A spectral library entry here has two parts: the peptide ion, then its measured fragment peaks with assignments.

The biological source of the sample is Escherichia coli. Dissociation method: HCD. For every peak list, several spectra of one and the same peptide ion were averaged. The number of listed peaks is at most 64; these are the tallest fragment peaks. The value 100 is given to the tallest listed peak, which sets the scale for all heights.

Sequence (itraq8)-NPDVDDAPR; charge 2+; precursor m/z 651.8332
101.072 4
110.072 13
129.103 5
136.062 4
139.087 14
140.082 6
141.094 11
141.103 11
143.100 17
143.110 6
145.101 24
145.110 10
147.109 20
149.117 13
157.098 8
158.082 10
158.093 7 y1-NH3
159.105 9
160.088 18
161.111 11
162.095 15
163.099 48
163.112 16
165.099 4
165.118 21
166.102 100
175.120 38 y1
177.117 5
201.184 56
203.184 20
205.191 22
212.103 9
213.088 8
219.194 46
221.195 13
223.201 13
233.132 4
255.146 34 y2-NH3
272.172 18 y2
305.210 16 intact tag
322.237 4
323.221 21
326.183 5 y3-NH3
343.210 81 y3
374.233 4
391.257 11 a1
419.253 76 b1
451.317 24
458.237 34 y4
542.211 4 int. PDVDD
573.268 5 y5
631.335 10 b3
633.385 4
672.332 27 y6
770.334 4 y7-NH3
787.357 8 y7
845.425 5 b5
884.413 46 y8
960.457 10 b6
981.424 8
998.456 37
1000.446 7
1084.485 4
1160.555 5
Conf.: 99%

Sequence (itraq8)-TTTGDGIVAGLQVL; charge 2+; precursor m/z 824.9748
101.072 62 immonium Q
102.056 19
104.054 17
110.072 58
130.066 16
132.102 22 y1
136.077 65
139.088 20
141.094 13
141.103 22
143.101 26
143.119 37
145.100 27
145.112 16
147.109 27
149.117 25
157.098 15
159.093 19
160.089 12
161.112 13
163.099 16
163.112 22
166.103 41
171.114 49
175.120 38
180.119 19
182.130 13
183.115 19
200.141 18
201.184 66
203.185 22
205.192 23
219.195 62
221.195 16
223.202 16
228.136 40 int. VAG
242.151 39 int. AGL
255.088 13
259.094 19
299.174 22 int. GLQ
300.138 18
305.212 34 intact tag
323.223 36
328.132 29
341.221 25 y3-H2O
370.210 11 int. AGLQ
388.250 12
406.259 20 b1
418.298 26
440.282 16
451.319 38
461.763 11
475.760 27
507.306 11 b2
525.297 37
560.812 12
780.406 22 b5
837.429 77 b6
922.517 19 a7
950.513 100 b7
1049.580 40 b8
1120.622 24 b9
1177.643 53 b10
1290.706 14
Conf.: 99%

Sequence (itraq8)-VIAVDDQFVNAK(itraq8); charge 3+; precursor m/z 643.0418
101.072 19 immonium Q
103.055 17
129.103 8
133.061 20
136.076 20
139.087 14
141.093 9
141.103 16
143.100 20
145.101 30
145.110 9
147.108 21
149.117 13
157.098 10
160.088 8
161.111 11
162.095 9
163.111 10
166.102 13
171.113 10 int. AV
180.117 24
188.111 9
199.108 14
201.184 60
203.067 13 int. DD-CO
203.184 13
205.191 17
214.119 8 int. VN
215.103 9 int. VD
219.150 15
219.193 63
221.195 11
223.201 17
231.062 24 int. DD
244.093 19 int. DQ
248.088 11
259.093 16
294.704 18
305.210 39 intact tag
330.130 9 int. VDD
344.238 14
359.121 17 int. DDQ
376.285 11 a1
387.718 8
404.279 99 b1
434.254 12
451.317 93 y1
475.317 8
517.364 72 b2
522.354 41 y2
588.401 100 b3
619.369 17 y3-NH3
636.398 71 y3
685.419 9
687.470 42 b4
735.467 28 y4
802.498 25 b5
845.465 15
882.541 9 y5
917.524 33 b6
934.550 10
1017.580 8 a7
1045.583 57 b7
1192.657 11 b8
Conf.: 99%

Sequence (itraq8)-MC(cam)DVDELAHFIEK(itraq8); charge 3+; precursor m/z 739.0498
101.072 10
102.056 12 immonium E
104.054 7 immonium M
110.073 100 immonium H
127.088 6
130.066 10
131.091 41
132.082 8
136.077 22
139.088 11
141.094 7
141.104 13
143.101 12
145.101 17
145.112 9
147.110 16
149.118 11
157.099 10
159.093 40
159.105 6
162.096 5
162.133 7
163.099 8
163.112 11
165.119 8
166.103 19
169.098 7
175.121 14
183.151 6
201.185 46
203.185 14
205.192 18
219.195 33
221.196 9
223.203 11
227.104 8
244.139 20
246.146 23
248.153 14
259.096 25
261.102 7
267.065 6
274.189 6
303.168 7
305.212 20 intact tag
323.223 20
326.177 6
418.297 5
436.256 7 b1
440.283 10
451.320 45 y1
548.312 7
564.408 6
580.365 8 y2
587.323 10
677.488 5
693.449 9 y3
711.305 7
734.398 8
840.516 8 y4
925.408 8 b5
934.470 9
1054.452 13 b6
1238.573 9 b8
Conf.: 99%

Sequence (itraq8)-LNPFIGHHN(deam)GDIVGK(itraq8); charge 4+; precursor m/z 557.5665
102.056 10
110.072 100 immonium H
129.103 7
136.077 6
139.087 12
141.094 8
141.103 13
143.100 16
143.110 8
145.101 25
145.111 6
147.109 15
149.117 9
153.109 24
156.077 7
157.098 6
163.099 6
163.112 11
165.118 6
166.103 14
175.120 8
201.184 59
203.184 12
205.191 18
217.135 12
219.194 50
221.195 9
223.202 15
245.130 7
253.095 6
266.673 5
290.155 10
305.211 25 intact tag
314.136 6
323.222 9
376.248 21
390.299 5 a1
418.296 40 b1
425.143 29 int. HN(deam)GD
440.281 30
451.318 29 y1
488.717 7
489.336 7
503.260 5 b11+++
507.337 5
508.340 85 y2
532.340 75 b2
553.864 6
559.325 14
577.841 6
607.409 11 y3
618.381 7
619.225 13
673.886 7
732.318 10
732.418 11
745.879 7
754.385 29 b11++
767.419 6
776.462 10 b4
889.543 5 b5
946.557 5
976.426 9
1083.636 8 b7
Conf.: 99%